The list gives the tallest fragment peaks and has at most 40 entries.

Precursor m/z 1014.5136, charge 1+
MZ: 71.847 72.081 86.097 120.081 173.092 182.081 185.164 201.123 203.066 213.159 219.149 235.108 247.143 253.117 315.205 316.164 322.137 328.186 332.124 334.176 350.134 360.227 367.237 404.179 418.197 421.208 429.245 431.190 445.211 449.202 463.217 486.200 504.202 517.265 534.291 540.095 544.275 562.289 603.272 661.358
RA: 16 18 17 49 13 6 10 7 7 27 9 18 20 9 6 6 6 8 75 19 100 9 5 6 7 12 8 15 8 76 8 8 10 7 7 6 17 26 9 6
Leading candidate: DSFVLVTAY
Conf.: confident, 99%
Other candidates: none close
PTMs: none
Formula: C48H71N9O15
Calculated mass: 1013.5070 Da
Precursor error: -0.6 ppm
Intensity explained: 73%
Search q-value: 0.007
Source protein: DNA repair nuclease/redox regulator APEX1 (APEX1, P27695)
Position in protein: 163-171
Observed mass: 1013.506 Da
Order not fixed by the main ion series: D1-S2
Assignments:
b3: 350.134
b4: 449.202
Imm-F: 120.081
internal-VL: 213.159
b5: 562.289
internal-FV: 247.143
internal-SFV: 334.176
Imm-V: 72.081
y2-18: 235.108
b5-18: 544.275
Imm-L/I: 86.097
b4-18: 431.190
internal-TA: 173.092
a4: 421.208
internal-VL-28: 185.164
y2: 253.117
internal-FV-28: 219.149
internal-FVL: 360.227
internal-VT: 201.123
a5: 534.291
b2: 203.066
a3: 322.137
y1: 182.081
internal-SFV-18: 316.164
b6: 661.358

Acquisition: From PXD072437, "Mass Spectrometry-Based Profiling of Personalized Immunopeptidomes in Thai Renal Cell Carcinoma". organism=Homo sapiens. Data were acquired on peptides that had not been treated with a protease. Spectra were acquired on Q Exactive HF.